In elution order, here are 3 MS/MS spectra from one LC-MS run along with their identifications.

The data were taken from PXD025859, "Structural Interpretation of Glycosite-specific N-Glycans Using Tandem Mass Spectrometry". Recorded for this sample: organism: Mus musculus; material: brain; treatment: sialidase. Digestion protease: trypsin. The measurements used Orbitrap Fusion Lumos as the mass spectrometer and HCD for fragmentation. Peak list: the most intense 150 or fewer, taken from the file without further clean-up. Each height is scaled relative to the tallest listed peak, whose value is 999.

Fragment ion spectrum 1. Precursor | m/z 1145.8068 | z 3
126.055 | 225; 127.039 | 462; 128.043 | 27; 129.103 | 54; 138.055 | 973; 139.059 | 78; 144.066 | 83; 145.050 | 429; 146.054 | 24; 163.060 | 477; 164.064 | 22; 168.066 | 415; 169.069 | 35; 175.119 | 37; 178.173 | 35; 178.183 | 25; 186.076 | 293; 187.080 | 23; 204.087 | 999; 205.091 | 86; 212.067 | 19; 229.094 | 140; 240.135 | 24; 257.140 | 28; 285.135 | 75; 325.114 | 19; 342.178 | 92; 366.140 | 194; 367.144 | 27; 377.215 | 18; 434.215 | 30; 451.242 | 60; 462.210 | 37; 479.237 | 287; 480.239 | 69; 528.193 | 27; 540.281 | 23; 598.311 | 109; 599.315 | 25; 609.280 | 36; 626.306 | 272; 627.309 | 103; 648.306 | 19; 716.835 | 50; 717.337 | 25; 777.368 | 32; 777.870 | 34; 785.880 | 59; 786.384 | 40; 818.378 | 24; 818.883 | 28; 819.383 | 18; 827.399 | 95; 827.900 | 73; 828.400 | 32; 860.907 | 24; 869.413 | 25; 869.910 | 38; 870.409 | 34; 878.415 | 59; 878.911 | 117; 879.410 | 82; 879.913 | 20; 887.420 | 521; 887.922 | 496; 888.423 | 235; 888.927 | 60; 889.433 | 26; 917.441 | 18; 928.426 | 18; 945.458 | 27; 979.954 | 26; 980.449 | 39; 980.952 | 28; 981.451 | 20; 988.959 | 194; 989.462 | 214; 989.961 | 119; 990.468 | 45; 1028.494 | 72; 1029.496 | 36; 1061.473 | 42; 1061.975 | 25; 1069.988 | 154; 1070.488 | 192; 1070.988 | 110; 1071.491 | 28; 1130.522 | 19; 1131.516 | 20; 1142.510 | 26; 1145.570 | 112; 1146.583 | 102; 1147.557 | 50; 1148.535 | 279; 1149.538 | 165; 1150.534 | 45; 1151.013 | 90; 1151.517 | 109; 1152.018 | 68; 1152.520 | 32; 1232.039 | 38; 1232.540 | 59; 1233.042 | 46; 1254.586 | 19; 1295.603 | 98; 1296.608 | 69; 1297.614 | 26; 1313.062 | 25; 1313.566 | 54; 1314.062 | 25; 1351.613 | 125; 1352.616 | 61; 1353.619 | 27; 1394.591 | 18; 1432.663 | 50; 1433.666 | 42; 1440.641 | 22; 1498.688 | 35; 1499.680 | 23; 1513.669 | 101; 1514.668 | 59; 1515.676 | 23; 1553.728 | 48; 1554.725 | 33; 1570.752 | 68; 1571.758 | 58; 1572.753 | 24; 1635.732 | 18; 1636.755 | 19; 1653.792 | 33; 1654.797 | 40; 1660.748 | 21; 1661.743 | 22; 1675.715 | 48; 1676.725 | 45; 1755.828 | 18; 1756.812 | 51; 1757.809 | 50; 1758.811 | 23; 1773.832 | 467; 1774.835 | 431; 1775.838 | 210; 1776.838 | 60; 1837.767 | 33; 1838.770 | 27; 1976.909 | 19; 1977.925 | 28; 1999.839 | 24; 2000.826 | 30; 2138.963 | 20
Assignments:
138.055	ox HexNAc fragment
139.059	ox HexNAc fragment iso1
144.066	ox HexNAc fragment
168.066	ox HexNAc-2H2O
169.069	ox HexNAc-2H2O iso1
175.119	y1+
186.076	ox HexNAc-H2O
187.080	ox HexNAc-H2O iso1
204.087	ox HexNAc
205.091	ox HexNAc iso1
212.067	b2-NH3+
229.094	b2+
257.140	internal HF-CO
285.135	internal HF
342.178	b3+
366.140	ox HexHexNAc
367.144	ox HexHexNAc iso1
377.215	y3+
451.242	a4+
462.210	b4-NH3+
479.237	b4+
480.239	b4+ iso1
528.193	ox Hex2HexNAc
540.281	y4+
598.311	a5+
599.315	a5+ iso1
609.280	b5-NH3+
626.306	b5+
627.309	b5+ iso1
648.306	b11++
785.880	Y0++
786.384	Y0++ iso1
887.420	Y1++
887.922	Y1++ iso1
888.423	Y1++ iso2
888.927	Y1++ iso3
917.441	b8+
928.426	y8-NH3+
945.458	y8+
988.959	Y2++
989.462	Y2++ iso1
989.961	Y2++ iso2
990.468	Y2++ iso3
1069.988	Y3++
1070.488	Y3++ iso1
1070.988	Y3++ iso2
1071.491	Y3++ iso3
1151.013	Y4++
1151.517	Y4++ iso1
1152.018	Y4++ iso2
1152.520	Y4++ iso3
1232.039	Y5++
1232.540	Y5++ iso1
1233.042	Y5++ iso2
1295.603	b11+
1296.608	b11+ iso1
1297.614	b11+ iso2
1570.752	Y0+
1571.758	Y0+ iso1
1572.753	Y0+ iso2
1773.832	Y1+
1774.835	Y1+ iso1
1775.838	Y1+ iso2
1776.838	Y1+ iso3
1976.909	Y2+
1977.925	Y2+ iso1
2138.963	Y3+
Proposed sequence: NNIHFPGHN(HexNAc2Hex9)YTTR [fairly high]

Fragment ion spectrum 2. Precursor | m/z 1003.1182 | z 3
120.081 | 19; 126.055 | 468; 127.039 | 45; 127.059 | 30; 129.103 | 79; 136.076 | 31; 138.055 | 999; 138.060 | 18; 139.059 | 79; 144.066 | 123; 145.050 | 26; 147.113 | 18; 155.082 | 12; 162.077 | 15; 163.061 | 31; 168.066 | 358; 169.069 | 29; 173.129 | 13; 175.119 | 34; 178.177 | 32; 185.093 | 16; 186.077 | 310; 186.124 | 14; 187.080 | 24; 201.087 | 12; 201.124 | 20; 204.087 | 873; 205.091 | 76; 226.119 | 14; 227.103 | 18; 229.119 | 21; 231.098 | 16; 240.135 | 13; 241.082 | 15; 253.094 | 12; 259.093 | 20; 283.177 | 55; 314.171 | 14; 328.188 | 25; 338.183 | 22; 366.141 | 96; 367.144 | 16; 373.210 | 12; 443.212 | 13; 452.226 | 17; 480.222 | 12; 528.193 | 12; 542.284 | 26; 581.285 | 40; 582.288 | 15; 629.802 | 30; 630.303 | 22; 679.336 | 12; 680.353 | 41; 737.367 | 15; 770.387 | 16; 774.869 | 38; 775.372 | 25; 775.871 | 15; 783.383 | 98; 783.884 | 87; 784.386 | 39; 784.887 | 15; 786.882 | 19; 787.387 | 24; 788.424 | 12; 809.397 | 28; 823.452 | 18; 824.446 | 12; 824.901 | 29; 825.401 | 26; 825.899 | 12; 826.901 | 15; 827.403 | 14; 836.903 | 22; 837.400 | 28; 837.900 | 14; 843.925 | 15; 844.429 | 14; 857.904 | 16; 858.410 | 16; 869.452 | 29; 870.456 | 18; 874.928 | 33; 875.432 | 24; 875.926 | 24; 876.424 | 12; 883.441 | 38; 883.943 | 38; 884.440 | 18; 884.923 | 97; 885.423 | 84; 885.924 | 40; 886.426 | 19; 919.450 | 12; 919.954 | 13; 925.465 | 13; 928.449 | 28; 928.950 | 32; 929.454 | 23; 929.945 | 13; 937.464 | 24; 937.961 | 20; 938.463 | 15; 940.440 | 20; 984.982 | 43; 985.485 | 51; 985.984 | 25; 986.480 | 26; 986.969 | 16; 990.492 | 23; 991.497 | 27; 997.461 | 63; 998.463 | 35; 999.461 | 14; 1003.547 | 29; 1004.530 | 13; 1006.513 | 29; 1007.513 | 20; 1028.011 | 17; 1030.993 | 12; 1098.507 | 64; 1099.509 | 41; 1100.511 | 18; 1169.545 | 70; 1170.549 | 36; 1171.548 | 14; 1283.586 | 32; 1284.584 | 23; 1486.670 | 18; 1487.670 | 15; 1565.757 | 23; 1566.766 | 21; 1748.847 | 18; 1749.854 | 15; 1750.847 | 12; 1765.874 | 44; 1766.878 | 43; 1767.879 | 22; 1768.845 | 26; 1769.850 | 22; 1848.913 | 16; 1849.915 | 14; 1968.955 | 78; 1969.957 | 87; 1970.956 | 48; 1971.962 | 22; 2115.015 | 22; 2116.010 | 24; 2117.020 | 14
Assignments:
136.076	Imm-Y
138.055	ox HexNAc fragment
139.059	ox HexNAc fragment iso1
144.066	ox HexNAc fragment
155.082	internal PG
168.066	ox HexNAc-2H2O
169.069	ox HexNAc-2H2O iso1
173.129	a2+
175.119	y1+
185.093	internal SP
186.077	ox HexNAc-H2O
186.124	internal GK
187.080	ox HexNAc-H2O iso1
201.124	b2+
204.087	ox HexNAc
205.091	ox HexNAc iso1
229.119	internal EV
283.177	internal PGK
338.183	y2+
366.141	ox HexHexNAc
367.144	ox HexHexNAc iso1
528.193	ox Hex2HexNAc
581.285	y4+
582.288	y4+ iso1
680.353	y5+
774.869	y14-NH3++
775.372	y14-NH3++ iso1
775.871	y14-NH3++ iso2
783.383	y14++
783.884	y14++ iso1
784.386	y14++ iso2
784.887	y14++ iso3
787.387	b15-H2O++
809.397	y6+
826.901	y15++
827.403	y15++ iso1
883.441	Y0++
883.943	Y0++ iso1
884.440	Y0++ iso2
940.440	y7+
984.982	Y1++
985.485	Y1++ iso1
985.984	Y1++ iso2
986.480	Y1++ iso3
997.461	y8+
998.463	y8+ iso1
999.461	y8+ iso2
1098.507	y9+
1099.509	y9+ iso1
1100.511	y9+ iso2
1169.545	y10+
1170.549	y10+ iso1
1171.548	y10+ iso2
1283.586	y11+
1284.584	y11+ iso1
1565.757	y14+
1566.766	y14+ iso1
1765.874	Y0+
1766.878	Y0+ iso1
1767.879	Y0+ iso2
1968.955	Y1+
1969.957	Y1+ iso1
1970.956	Y1+ iso2
1971.962	Y1+ iso3
2115.015	Y1+Fuc+
2116.010	Y1+Fuc+ iso1
2117.020	Y1+Fuc+ iso2
Proposed sequence: ISPGKN(HexNAc3Hex3Fuc1)ATGMEVGWYR [fairly high]

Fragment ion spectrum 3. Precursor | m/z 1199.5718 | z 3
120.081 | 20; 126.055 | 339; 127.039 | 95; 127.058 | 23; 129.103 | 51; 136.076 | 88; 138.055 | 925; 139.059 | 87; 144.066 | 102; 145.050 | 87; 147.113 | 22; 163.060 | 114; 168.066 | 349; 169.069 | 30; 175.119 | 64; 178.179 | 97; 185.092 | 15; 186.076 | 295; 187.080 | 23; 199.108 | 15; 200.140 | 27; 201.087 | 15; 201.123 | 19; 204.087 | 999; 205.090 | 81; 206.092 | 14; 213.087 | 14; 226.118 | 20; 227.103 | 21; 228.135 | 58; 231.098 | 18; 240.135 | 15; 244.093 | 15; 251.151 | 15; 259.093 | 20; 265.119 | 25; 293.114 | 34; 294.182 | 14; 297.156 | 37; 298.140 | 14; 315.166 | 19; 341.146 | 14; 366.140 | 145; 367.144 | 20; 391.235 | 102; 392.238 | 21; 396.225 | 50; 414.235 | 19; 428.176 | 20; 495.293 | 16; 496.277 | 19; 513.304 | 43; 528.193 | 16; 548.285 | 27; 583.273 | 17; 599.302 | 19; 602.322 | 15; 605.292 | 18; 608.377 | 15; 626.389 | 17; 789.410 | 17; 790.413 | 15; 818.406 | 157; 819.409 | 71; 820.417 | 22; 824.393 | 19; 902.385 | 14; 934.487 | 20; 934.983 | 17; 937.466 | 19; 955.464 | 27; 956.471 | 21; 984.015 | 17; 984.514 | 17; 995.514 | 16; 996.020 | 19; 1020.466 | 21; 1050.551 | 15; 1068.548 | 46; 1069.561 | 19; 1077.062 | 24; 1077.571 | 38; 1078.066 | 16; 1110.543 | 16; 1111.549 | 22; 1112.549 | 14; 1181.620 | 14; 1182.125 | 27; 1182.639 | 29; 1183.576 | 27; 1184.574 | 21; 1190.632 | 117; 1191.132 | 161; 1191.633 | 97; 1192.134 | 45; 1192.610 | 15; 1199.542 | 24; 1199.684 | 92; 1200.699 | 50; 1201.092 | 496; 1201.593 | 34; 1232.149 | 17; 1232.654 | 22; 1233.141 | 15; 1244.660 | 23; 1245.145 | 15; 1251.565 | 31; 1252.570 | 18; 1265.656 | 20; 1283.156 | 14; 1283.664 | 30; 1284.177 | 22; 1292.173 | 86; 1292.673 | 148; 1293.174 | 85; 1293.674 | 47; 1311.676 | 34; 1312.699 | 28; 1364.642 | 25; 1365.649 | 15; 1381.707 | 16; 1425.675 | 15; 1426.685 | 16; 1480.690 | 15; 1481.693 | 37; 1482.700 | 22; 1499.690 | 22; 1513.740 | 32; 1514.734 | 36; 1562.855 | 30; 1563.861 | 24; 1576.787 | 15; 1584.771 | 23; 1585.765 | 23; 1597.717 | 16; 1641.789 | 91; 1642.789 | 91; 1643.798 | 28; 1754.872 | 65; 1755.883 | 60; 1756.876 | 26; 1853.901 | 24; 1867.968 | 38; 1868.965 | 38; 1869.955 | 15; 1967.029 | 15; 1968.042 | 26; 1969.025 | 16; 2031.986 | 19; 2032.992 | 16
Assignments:
120.081	Imm-F
129.103	y1-H2O+
138.055	ox HexNAc fragment
139.059	ox HexNAc fragment iso1
144.066	ox HexNAc fragment
147.113	y1+
168.066	ox HexNAc-2H2O
169.069	ox HexNAc-2H2O iso1
185.092	internal DP-CO
186.076	ox HexNAc-H2O
187.080	ox HexNAc-H2O iso1
200.140	a2+
201.123	internal LS
204.087	ox HexNAc
205.090	ox HexNAc iso1
206.092	ox HexNAc iso2
213.087	internal DP
228.135	b2+
251.151	internal LH
297.156	b3-H2O+
298.140	b3-NH3+
315.166	b3+
366.140	ox HexHexNAc
367.144	ox HexHexNAc iso1
391.235	y3+
392.238	y3+ iso1
396.225	b4-H2O+
414.235	b4+
428.176	internal PNTD
495.293	b5-H2O+
496.277	b5-NH3+
513.304	b5+
528.193	ox Hex2HexNAc
608.377	b6-H2O+
626.389	b6+
818.406	y7+
819.409	y7+ iso1
820.417	y7+ iso2
934.487	y17++
934.983	y17++ iso1
955.464	y8+
956.471	y8+ iso1
984.015	y18++
984.514	y18++ iso1
995.514	b19++
996.020	b19++ iso1
1068.548	y9+
1069.561	y9+ iso1
1077.062	y20++
1077.571	y20++ iso1
1078.066	y20++ iso2
1183.576	y10+
1184.574	y10+ iso1
1190.632	Y0++
1191.132	Y0++ iso1
1191.633	Y0++ iso2
1192.134	Y0++ iso3
1292.173	Y1++
1292.673	Y1++ iso1
1293.174	Y1++ iso2
1293.674	Y1++ iso3
1311.676	y11+
1426.685	y12+
1513.740	y13+
1514.734	y13+ iso1
1562.855	b15+
1563.861	b15+ iso1
1584.771	y14+
1585.765	y14+ iso1
1641.789	y15+
1642.789	y15+ iso1
1643.798	y15+ iso2
1754.872	y16+
1755.883	y16+ iso1
1756.876	y16+ iso2
1867.968	y17+
1868.965	y17+ iso1
1869.955	y17+ iso2
1967.029	y18+
1968.042	y18+ iso1
Proposed sequence: NLSVVILGASDKDLHPNTDPFK plus an N-glycan near 1216 Da; its composition is open [fairly high]